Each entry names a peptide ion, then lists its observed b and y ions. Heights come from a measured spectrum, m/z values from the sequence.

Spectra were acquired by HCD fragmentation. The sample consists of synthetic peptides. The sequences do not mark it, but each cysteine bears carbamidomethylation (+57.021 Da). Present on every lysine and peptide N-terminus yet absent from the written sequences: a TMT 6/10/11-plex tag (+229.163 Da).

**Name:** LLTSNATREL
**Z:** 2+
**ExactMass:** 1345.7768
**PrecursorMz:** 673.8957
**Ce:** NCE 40
M/Z | Intensity | Ion
343.254 | 100 | b1
417.246 | 6 | y3
456.338 | 44 | b2
518.293 | 10 | y4
543.827 | 17 | b8^2
557.386 | 33 | b3
589.330 | 6 | y5
608.348 | 7 | b9^2
644.418 | 18 | b4
703.373 | 4 | y6
758.461 | 36 | b5
790.405 | 14 | y7
829.498 | 21 | b6
891.453 | 38 | y8
930.546 | 8 | b7
1004.537 | 40 | y9

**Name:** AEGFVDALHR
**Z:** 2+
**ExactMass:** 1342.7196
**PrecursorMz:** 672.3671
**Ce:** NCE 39
M/Z | Intensity | Ion
175.119 | 81 | y1
301.207 | 37 | b1
312.178 | 10 | y2
425.262 | 6 | y3
430.250 | 22 | b2
487.271 | 11 | b3
496.299 | 100 | y4
585.311 | 3 | b9^2
634.340 | 28 | b4
710.394 | 5 | y6
733.408 | 11 | b5
848.435 | 77 | b6
857.463 | 3 | y7
914.484 | 16 | y8
919.472 | 39 | b7
1032.556 | 23 | b8
1043.527 | 12 | y9
1169.615 | 9 | b9

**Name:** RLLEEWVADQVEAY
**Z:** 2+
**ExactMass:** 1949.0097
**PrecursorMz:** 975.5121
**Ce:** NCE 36
M/Z | Intensity | Ion
182.081 | 25 | y1
253.118 | 9 | y2
386.271 | 6 | b1
499.355 | 2 | b2
578.340 | 27 | b7^2
613.858 | 15 | b8^2
671.372 | 100 | b9^2
735.401 | 51 | b10^2
741.482 | 7 | b4
784.935 | 7 | b11^2
849.457 | 6 | b12^2
870.525 | 14 | b5
884.975 | 2 | b13^2
1056.604 | 9 | b6
1155.672 | 6 | b7
1226.709 | 3 | b8
1341.736 | 13 | b9
1469.795 | 3 | b10

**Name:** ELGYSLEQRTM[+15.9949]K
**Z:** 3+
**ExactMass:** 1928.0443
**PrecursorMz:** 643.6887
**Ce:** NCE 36
M/Z | Intensity | Ion
312.683 | 3 | y3^2
359.213 | 87 | b1
376.276 | 47 | y1
454.763 | 60 | y5^2
472.297 | 40 | b2
523.311 | 10 | y2
529.318 | 43 | b3
619.342 | 7 | y8^2
624.359 | 20 | y3
653.354 | 23 | b9^2
692.382 | 57 | b4
703.878 | 7 | b10^2
729.385 | 10 | y10^2
777.395 | 7 | b11^2
779.414 | 90 | b5
785.927 | 10 | y11^2
892.498 | 50 | b6
1021.540 | 100 | b7
1149.599 | 40 | b8

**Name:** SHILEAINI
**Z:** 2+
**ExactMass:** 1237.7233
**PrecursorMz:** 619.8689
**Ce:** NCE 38
M/Z | Intensity | Ion
132.102 | 3 | y1
246.145 | 13 | y2
317.202 | 3 | b1
340.718 | 30 | b4^2
405.240 | 100 | b5^2
440.758 | 73 | b6^2
454.261 | 53 | b2
567.345 | 45 | b3
680.429 | 14 | b4
809.472 | 20 | b5
880.509 | 24 | b6
993.593 | 3 | b7

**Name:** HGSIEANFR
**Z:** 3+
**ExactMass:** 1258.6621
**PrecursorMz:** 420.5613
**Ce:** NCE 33
M/Z | Intensity | Ion
175.119 | 86 | y1
256.145 | 49 | b3^2
312.687 | 21 | b4^2
322.187 | 13 | y2
377.208 | 75 | b5^2
412.727 | 38 | b6^2
436.230 | 14 | y3
469.748 | 60 | b7^2
507.267 | 100 | y4
511.283 | 4 | b3
543.282 | 18 | b8^2
636.310 | 38 | y5
749.394 | 18 | y6
893.448 | 5 | y8

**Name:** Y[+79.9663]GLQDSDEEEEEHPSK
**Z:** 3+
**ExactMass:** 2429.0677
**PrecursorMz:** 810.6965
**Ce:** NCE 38
M/Z | Intensity | Ion
280.684 | 5 | y3^2
349.213 | 9 | y4^2
376.276 | 17 | y1
463.308 | 16 | y2
473.200 | 5 | b1
530.221 | 3 | b2
560.361 | 100 | y3
643.305 | 11 | b3
697.419 | 6 | y4
771.364 | 10 | b4
826.462 | 2 | y5
886.391 | 13 | b5
955.505 | 2 | y6
973.423 | 3 | b6
1084.547 | 2 | y7
1088.450 | 12 | b7
1217.492 | 7 | b8
1346.535 | 5 | b9
1475.578 | 3 | b10
1604.620 | 2 | b11
1733.663 | 5 | b12

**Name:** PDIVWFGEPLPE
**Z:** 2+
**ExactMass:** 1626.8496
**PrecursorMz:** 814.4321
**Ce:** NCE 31
M/Z | Intensity | Ion
148.060 | 1 | y1
245.113 | 100 | y2
358.197 | 2 | y3
442.250 | 6 | b2
455.250 | 5 | y4
555.334 | 6 | b3
654.402 | 18 | b4
840.482 | 16 | b5
987.550 | 10 | b6
1044.572 | 4 | b7
1173.614 | 20 | b8
1270.667 | 2 | b9
1383.751 | 7 | b10

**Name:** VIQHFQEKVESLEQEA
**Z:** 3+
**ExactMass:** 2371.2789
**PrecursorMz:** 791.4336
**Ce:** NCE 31
M/Z | Intensity | Ion
329.239 | 8 | b1
347.156 | 8 | y3
354.224 | 36 | b4^2
427.758 | 11 | b5^2
442.323 | 8 | b2
491.787 | 15 | b6^2
556.309 | 18 | b7^2
570.381 | 32 | b3
707.440 | 19 | b4
734.937 | 28 | b8^2
784.472 | 32 | b9^2
848.993 | 45 | b10^2
892.509 | 32 | b11^2
949.051 | 51 | b12^2
1013.572 | 100 | b13^2
1077.602 | 28 | b14^2

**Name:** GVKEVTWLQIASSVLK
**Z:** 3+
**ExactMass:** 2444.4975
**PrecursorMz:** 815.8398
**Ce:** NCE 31
M/Z | Intensity | Ion
376.276 | 20 | y1
489.360 | 20 | y2
686.424 | 40 | b8^2
750.453 | 100 | b9^2
762.492 | 40 | y5
806.995 | 60 | b10^2
833.529 | 40 | y6
842.514 | 40 | b11^2